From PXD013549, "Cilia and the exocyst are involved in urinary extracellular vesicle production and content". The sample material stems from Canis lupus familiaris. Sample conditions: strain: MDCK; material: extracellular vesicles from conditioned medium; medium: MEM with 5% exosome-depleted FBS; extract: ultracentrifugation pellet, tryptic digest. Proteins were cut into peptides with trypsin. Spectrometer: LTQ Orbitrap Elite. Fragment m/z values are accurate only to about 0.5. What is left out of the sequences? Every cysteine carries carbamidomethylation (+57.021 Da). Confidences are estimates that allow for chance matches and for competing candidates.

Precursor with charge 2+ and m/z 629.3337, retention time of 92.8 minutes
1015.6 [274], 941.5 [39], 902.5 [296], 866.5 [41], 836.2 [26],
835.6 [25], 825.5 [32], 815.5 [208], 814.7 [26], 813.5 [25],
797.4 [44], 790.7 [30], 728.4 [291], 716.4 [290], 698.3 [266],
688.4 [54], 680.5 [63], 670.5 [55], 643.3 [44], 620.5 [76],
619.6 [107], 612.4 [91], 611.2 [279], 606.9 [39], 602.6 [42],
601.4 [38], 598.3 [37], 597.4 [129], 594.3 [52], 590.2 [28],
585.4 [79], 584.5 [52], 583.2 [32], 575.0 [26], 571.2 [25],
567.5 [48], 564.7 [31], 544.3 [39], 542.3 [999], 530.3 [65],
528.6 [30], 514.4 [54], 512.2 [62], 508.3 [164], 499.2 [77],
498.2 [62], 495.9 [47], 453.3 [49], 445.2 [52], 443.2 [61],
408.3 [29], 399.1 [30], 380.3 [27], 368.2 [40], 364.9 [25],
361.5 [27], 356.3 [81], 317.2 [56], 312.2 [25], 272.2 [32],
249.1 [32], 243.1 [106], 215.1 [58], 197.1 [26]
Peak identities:
317.2	y(3)
445.2	y(5)
542.3	y(6)
728.4	y(7)
815.5	y(8)
408.3	y(8)²⁺
902.5	y(9)
1015.6	y(10)
508.3	y(10)²⁺
243.1	b(2)
356.3	b(3)
443.2	b(4)
530.3	b(5)
716.4	b(6)
813.5	b(7)
941.5	b(9)
797.4	y(8)-H2O
698.3	b(6)-H2O
215.1	a(2)
688.4	a(6)
Possible peptides:
1. LELSSWPGAAAR: secure, 99%
Modified residues: none
Calculated monoisotopic mass: 1256.6513 Da
Precursor mass error: +1.2 ppm
Precursor neutral mass: 1256.653 Da
Order not shown by the fragments: L1-E2, G8-A9, A10-R12